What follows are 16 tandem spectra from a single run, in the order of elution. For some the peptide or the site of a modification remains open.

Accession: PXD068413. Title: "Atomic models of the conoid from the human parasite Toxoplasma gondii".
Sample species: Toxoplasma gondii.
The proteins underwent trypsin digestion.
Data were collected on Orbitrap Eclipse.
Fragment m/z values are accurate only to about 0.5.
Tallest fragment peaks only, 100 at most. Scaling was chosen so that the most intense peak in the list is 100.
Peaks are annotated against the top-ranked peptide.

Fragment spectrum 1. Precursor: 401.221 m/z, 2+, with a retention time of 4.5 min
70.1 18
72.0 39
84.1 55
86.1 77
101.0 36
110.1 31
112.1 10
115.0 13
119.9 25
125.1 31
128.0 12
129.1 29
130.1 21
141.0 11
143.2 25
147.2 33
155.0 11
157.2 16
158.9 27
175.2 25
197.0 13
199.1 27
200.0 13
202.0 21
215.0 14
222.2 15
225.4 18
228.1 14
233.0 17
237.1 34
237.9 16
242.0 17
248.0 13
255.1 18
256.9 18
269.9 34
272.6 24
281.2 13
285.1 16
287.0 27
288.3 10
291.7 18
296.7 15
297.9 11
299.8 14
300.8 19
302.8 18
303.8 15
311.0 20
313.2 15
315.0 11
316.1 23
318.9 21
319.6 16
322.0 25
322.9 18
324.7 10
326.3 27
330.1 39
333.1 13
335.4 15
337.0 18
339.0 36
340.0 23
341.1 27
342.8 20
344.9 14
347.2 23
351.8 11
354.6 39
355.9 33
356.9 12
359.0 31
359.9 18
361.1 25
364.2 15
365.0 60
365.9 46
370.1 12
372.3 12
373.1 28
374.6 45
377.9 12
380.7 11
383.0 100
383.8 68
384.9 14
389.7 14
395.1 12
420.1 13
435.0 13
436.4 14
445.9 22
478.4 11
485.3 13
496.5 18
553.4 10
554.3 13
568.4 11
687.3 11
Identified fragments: no ion series assigned
Interpretation: unknown

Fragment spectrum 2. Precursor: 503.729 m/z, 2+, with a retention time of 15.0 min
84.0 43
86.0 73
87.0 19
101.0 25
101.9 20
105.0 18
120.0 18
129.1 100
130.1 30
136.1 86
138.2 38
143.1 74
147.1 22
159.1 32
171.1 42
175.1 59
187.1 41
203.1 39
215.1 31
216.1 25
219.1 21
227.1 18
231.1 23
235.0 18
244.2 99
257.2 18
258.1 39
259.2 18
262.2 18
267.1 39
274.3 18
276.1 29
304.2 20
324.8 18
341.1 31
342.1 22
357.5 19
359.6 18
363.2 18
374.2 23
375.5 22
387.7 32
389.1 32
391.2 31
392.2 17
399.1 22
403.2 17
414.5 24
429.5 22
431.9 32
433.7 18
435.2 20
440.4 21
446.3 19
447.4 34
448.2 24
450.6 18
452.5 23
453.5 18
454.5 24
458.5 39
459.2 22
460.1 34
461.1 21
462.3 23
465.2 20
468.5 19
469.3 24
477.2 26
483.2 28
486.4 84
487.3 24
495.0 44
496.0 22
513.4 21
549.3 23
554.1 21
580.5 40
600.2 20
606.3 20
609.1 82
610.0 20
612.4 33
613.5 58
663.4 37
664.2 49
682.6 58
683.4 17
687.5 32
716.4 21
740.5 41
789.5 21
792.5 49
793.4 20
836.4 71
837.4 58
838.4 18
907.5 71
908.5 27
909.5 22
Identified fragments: no ion series assigned
Interpretation: none found

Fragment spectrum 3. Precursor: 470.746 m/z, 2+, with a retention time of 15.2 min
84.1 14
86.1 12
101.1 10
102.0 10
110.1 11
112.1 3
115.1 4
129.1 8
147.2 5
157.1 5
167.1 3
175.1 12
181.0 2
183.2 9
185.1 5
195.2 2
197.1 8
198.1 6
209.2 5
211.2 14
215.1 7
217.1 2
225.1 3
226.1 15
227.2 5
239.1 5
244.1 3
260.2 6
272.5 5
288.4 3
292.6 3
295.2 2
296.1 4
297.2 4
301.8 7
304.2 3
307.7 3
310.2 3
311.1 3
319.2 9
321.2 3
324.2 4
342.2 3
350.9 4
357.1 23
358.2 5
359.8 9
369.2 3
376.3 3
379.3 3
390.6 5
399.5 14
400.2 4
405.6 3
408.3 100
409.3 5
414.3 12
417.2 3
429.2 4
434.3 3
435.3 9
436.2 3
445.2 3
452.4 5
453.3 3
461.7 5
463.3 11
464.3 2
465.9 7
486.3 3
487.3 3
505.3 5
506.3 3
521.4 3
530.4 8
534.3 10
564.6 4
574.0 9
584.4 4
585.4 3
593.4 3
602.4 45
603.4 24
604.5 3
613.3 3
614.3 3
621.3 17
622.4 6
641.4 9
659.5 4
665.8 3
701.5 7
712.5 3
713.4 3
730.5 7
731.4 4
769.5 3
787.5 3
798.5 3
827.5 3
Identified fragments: 175.1 [y1]; 183.2 [a2]; 211.2 [b2]; 319.2 [y3]; 321.2 [b3-H2O]; 408.3 [a4]; 414.3 [y8(2+)]; 434.3 [y4]; 505.3 [y5]; 602.4 [y6]; 730.5 [y7]; 731.4 [y7 13C]
Interpretation: LPQPADGSR
Posterior probability: 0.95
Not ruled out: none found
Matched intensity: 31%

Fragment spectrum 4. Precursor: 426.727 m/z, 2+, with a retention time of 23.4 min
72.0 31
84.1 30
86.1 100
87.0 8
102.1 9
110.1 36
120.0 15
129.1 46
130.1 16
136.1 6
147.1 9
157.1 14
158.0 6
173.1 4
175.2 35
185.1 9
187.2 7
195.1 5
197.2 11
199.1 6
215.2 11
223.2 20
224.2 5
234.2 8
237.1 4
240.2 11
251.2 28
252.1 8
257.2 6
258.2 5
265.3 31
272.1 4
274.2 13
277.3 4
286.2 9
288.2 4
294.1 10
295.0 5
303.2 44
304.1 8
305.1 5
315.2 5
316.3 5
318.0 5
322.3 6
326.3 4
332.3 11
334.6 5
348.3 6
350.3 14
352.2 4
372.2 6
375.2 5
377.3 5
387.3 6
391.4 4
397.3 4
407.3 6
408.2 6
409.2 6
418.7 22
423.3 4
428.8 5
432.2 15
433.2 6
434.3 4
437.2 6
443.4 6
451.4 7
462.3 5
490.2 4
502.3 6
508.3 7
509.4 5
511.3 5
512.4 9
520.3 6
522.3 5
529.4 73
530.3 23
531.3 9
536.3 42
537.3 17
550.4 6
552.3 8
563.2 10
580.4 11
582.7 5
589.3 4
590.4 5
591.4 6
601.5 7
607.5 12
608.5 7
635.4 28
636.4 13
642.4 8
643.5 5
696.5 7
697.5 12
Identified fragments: no ion series assigned
Interpretation: unassigned

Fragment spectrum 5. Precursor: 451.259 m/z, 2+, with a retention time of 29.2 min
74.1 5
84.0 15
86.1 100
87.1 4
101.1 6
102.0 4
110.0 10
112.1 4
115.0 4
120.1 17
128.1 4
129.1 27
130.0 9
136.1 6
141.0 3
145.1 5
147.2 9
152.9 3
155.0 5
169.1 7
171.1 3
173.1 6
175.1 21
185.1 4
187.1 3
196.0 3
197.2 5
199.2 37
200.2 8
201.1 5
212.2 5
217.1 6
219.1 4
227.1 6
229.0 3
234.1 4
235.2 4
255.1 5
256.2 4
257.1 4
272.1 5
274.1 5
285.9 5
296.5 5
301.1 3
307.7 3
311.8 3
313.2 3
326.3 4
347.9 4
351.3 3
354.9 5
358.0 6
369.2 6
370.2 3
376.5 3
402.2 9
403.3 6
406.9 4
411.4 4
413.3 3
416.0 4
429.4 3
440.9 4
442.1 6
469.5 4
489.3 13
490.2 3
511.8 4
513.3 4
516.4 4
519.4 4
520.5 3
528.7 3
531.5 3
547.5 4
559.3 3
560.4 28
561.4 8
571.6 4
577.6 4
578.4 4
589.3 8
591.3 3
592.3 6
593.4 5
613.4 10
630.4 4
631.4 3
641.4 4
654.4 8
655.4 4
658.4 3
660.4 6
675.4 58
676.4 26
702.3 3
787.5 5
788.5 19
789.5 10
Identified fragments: 175.1 [y1]; 199.2 [a2]; 402.2 [y3]; 413.3 [b4]; 489.3 [y4]; 490.2 [y4 13C]; 560.4 [y5]; 561.4 [y5 13C]; 613.4 [b6]; 658.4 [y6-NH3]; 675.4 [y6]; 676.4 [y6 13C]; 788.5 [y7]; 789.5 [y7 13C]
Interpretation: ILDASLNR
Posterior probability: 0.95
Not ruled out: none found
Matched intensity: 32%

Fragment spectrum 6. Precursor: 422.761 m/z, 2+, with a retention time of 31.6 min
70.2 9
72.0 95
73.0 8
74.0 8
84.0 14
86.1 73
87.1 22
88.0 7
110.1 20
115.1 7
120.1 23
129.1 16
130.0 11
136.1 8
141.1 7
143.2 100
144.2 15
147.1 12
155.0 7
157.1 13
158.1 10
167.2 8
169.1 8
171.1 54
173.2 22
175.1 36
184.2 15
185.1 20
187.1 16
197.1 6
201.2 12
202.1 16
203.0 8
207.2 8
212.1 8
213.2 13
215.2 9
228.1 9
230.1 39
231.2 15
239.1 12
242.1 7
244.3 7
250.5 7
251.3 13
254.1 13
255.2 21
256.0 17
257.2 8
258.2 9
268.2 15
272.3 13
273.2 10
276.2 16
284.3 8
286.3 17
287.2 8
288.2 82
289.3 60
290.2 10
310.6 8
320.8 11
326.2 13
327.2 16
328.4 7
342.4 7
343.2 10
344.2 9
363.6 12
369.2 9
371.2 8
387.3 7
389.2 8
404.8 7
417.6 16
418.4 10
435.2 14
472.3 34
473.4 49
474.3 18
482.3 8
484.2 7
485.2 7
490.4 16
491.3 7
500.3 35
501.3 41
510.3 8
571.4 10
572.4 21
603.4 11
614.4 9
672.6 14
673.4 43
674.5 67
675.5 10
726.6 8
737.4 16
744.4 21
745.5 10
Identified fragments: 72.0 [imm(V)]; 86.1 [imm(L/I)]; 129.1 [y1-H2O]; 143.2 [a2]; 147.1 [y1]; 171.1 [b2]; 242.1 [b3]; 276.2 [y2]; 387.3 [y7(2+)]; 389.2 [y3]; 490.4 [y4]; 491.3 [y4 13C]; 603.4 [y5]; 674.5 [y6]; 675.5 [y6 13C]
Interpretation: AVALTLEK
Posterior probability: 0.98
Not ruled out: none found
Matched intensity: 28%

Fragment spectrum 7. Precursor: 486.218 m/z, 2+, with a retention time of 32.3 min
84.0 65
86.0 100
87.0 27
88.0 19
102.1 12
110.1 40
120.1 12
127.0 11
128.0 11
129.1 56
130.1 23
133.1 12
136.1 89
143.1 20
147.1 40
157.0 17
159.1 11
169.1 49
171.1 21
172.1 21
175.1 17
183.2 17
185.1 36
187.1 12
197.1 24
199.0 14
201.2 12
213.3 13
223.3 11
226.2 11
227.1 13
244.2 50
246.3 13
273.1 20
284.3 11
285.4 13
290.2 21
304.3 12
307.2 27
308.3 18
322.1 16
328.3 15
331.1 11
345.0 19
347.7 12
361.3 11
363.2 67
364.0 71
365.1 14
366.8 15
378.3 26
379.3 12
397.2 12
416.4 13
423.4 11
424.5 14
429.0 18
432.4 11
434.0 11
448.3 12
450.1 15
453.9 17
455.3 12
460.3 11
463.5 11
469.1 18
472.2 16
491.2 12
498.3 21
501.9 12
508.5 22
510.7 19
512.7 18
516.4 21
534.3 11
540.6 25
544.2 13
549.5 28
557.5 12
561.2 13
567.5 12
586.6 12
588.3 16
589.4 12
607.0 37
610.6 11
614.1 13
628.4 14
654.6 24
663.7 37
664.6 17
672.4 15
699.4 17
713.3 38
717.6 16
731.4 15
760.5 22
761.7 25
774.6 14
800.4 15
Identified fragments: no ion series assigned
Interpretation: unidentified

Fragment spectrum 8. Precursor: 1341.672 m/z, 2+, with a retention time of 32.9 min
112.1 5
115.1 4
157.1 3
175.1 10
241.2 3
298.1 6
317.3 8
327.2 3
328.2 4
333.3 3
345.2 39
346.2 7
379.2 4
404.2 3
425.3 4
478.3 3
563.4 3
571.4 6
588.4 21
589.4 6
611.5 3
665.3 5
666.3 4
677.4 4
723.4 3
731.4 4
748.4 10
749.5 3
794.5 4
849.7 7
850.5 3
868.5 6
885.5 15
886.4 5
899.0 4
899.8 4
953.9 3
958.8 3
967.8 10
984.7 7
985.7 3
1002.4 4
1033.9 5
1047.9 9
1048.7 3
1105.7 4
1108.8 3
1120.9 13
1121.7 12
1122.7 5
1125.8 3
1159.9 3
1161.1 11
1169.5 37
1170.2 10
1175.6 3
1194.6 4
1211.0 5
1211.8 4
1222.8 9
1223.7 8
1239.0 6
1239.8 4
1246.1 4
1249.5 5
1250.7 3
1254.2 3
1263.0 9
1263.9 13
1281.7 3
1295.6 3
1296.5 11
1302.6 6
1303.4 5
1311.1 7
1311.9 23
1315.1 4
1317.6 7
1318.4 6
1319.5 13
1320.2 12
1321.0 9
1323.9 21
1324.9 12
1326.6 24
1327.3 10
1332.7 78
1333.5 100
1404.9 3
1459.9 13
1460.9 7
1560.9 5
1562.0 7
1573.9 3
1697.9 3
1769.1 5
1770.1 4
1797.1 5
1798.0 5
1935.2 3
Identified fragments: no ion series assigned
Interpretation: not identified

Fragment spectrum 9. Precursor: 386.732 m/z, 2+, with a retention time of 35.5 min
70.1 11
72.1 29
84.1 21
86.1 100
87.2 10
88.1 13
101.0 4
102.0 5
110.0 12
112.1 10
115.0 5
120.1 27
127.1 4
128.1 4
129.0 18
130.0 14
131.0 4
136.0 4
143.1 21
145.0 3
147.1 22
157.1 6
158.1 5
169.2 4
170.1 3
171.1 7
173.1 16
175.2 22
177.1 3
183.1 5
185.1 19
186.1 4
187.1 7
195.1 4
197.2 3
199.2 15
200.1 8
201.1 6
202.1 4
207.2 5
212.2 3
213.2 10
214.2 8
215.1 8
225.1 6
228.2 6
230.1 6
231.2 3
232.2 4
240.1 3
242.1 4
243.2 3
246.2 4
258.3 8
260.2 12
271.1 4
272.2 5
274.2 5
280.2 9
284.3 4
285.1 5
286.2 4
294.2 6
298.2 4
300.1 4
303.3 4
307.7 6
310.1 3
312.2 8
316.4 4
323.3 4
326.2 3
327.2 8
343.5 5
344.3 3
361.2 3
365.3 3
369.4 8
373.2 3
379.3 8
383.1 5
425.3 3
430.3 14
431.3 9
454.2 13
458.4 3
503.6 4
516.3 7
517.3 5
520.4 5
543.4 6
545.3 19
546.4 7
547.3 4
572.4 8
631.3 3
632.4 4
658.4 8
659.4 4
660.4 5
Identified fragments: no ion series assigned
Interpretation: unknown

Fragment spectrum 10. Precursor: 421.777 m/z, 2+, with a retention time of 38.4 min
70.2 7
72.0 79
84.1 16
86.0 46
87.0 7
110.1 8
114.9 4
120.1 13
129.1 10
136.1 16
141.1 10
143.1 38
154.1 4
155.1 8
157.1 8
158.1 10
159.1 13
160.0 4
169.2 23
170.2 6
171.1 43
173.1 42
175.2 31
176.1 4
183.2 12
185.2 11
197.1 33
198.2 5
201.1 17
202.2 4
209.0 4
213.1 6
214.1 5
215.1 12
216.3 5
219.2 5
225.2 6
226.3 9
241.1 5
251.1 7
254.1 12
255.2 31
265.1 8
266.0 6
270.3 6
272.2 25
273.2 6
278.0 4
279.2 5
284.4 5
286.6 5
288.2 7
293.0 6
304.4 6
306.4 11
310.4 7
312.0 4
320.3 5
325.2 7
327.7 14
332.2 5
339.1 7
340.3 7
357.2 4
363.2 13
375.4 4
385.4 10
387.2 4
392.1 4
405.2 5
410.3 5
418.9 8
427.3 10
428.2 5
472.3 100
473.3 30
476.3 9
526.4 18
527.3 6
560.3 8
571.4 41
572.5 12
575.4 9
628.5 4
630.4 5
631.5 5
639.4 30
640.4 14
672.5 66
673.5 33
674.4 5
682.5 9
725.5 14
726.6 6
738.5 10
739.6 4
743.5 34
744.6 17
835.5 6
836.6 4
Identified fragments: no ion series assigned
Interpretation: no peptide assigned

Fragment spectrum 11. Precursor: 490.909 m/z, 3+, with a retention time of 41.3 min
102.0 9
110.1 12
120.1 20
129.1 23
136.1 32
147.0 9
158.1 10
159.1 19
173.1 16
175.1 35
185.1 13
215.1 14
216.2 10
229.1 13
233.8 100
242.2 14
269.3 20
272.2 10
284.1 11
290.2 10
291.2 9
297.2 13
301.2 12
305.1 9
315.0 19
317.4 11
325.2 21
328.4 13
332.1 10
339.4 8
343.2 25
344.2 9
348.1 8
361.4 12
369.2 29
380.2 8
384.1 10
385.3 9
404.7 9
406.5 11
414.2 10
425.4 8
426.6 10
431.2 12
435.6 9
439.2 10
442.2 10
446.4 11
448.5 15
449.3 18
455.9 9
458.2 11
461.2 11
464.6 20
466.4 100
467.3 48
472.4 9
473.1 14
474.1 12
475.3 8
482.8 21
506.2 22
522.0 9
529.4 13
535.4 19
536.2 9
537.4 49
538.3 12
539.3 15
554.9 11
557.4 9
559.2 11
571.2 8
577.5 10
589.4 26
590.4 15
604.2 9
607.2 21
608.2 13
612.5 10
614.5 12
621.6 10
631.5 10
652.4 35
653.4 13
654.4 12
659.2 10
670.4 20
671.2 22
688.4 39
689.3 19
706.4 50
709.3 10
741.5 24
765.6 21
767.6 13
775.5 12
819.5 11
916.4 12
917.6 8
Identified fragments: no ion series assigned
Interpretation: no peptide assigned

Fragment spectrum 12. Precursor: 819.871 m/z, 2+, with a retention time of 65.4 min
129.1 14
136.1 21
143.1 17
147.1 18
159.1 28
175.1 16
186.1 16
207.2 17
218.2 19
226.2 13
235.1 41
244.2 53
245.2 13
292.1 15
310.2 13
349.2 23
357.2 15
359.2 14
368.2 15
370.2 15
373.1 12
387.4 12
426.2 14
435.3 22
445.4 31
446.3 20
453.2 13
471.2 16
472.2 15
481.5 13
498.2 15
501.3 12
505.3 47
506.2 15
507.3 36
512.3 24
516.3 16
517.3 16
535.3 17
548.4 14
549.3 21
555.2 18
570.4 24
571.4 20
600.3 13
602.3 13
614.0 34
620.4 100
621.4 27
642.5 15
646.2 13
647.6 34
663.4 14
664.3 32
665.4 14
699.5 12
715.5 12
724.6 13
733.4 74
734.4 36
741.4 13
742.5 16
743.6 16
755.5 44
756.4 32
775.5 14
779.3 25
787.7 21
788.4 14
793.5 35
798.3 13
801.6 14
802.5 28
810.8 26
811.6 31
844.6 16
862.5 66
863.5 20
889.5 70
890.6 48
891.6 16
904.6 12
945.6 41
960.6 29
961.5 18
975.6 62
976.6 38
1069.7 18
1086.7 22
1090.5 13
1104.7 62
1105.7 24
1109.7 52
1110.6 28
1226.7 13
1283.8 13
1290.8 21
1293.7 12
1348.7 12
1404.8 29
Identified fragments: no ion series assigned
Interpretation: none found

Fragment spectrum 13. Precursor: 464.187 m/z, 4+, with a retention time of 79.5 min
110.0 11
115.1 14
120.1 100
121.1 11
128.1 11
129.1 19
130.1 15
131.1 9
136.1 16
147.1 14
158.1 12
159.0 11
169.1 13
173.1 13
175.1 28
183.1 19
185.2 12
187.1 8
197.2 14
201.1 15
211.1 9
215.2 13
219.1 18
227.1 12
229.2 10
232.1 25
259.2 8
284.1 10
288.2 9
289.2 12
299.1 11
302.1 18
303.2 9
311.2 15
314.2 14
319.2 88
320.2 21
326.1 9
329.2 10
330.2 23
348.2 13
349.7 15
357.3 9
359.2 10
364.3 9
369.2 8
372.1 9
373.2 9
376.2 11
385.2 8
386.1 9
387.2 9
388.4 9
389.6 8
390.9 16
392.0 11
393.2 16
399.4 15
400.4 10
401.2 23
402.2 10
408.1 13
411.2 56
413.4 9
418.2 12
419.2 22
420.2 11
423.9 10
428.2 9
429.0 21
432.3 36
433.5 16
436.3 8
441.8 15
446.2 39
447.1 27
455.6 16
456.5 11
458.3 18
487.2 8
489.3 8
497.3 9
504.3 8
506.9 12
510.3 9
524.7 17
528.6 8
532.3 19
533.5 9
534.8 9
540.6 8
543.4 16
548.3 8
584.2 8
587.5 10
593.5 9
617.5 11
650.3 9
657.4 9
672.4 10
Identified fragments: no ion series assigned
Interpretation: unassigned

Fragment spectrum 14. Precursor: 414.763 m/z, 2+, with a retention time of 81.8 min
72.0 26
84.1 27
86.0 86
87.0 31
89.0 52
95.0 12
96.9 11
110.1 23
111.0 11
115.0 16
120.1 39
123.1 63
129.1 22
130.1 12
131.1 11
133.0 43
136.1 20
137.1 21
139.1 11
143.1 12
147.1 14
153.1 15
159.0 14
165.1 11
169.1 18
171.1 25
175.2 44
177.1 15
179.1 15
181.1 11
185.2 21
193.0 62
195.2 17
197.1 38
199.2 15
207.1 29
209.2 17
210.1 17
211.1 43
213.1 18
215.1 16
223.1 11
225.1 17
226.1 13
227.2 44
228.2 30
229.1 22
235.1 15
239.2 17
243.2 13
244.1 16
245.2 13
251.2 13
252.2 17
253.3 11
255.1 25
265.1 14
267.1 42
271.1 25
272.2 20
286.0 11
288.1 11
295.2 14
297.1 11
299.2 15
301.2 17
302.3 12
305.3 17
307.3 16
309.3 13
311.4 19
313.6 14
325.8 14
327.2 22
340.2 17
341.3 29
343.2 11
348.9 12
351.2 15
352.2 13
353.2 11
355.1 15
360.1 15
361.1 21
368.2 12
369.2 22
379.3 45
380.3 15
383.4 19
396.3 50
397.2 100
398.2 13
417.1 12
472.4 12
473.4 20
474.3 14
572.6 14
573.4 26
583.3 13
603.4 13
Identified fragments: 72.0 [imm(V)]; 129.1 [b2]; 175.2 [y1]; 210.1 [b3-H2O]; 379.3 [y7(2+)]; 473.4 [y4]; 583.3 [b6]
Interpretation: AGVKARAR
Posterior probability: 0.80
Not ruled out: none found

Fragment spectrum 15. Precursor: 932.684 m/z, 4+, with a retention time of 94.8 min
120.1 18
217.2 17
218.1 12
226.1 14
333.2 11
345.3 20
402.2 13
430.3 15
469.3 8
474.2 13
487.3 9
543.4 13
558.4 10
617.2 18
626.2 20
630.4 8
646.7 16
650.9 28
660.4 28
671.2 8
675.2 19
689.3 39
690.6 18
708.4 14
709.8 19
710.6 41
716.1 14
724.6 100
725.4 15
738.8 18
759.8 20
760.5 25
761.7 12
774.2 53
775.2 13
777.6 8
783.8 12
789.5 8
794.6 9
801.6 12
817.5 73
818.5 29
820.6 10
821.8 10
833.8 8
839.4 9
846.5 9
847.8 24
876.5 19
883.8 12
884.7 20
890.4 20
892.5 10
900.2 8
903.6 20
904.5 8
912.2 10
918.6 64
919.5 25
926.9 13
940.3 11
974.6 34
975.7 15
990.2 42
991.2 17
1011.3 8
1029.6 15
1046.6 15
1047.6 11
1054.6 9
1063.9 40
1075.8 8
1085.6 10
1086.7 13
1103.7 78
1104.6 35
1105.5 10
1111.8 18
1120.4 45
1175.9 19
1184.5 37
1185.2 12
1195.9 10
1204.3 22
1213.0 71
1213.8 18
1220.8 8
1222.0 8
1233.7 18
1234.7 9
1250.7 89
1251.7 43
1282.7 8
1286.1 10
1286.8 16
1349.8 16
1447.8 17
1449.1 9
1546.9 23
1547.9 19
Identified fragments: no ion series assigned
Interpretation: not identified

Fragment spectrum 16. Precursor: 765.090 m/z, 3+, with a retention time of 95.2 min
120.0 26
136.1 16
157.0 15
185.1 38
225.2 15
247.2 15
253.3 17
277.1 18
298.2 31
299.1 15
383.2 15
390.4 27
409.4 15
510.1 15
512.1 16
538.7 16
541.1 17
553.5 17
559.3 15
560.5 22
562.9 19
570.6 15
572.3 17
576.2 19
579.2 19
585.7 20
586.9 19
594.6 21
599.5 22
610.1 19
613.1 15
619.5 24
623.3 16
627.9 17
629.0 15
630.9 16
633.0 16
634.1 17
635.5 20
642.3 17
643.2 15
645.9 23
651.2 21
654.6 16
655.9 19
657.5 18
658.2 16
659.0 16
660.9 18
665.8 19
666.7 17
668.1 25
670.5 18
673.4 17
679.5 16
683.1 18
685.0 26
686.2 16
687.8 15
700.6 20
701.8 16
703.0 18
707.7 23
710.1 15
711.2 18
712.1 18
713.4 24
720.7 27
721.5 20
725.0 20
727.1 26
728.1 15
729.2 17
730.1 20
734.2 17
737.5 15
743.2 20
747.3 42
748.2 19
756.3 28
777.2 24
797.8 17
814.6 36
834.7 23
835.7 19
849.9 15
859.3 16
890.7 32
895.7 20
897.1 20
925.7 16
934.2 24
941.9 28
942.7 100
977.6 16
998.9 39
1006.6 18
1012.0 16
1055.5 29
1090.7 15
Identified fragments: 185.1 [b2]; 298.2 [b3]; 655.9 [y11(2+)]; 657.5 [y5]; 720.7 [y12(2+)]; 777.2 [y13(2+)]; 834.7 [y14(2+)]; 941.9 [y16(2+)]; 998.9 [y17(2+)]; 1090.7 [y19(2+)]
Interpretation: LALLSQDLEQTSSHLQQLLR
Posterior probability: 0.35
Not ruled out: none found